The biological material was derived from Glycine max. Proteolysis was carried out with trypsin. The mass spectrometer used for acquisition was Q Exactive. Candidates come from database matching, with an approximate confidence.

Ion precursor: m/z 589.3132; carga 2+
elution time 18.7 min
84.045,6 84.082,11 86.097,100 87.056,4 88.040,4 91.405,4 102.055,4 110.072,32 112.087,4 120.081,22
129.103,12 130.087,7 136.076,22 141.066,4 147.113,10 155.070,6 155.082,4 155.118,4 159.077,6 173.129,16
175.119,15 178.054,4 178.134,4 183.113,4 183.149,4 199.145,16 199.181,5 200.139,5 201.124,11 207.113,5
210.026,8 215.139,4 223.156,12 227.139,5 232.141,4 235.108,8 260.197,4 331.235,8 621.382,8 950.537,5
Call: LSDAESMIALK, very likely
PTMs: none
Chemical formula: C50H88N12O18S
Theoretical neutral mass: 1176.6060 Da
Mass error: +4.9 ppm
Matched intensity: 47%
Backbone bonds with an ion: 4 of 10
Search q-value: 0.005
Order not fixed by the main ion series: L1-S2, D3-I8
Ions assigned:
84.045,Imm-E-H2O
84.082,Imm-K-NH3
86.097,Imm-L/I
88.040,Imm-D
102.055,Imm-E
129.103,y1-H2O
130.087,y1-NH3
147.113,y1
173.129,a2
183.113,b2-H2O
201.124,b2
260.197,y2
331.235,y3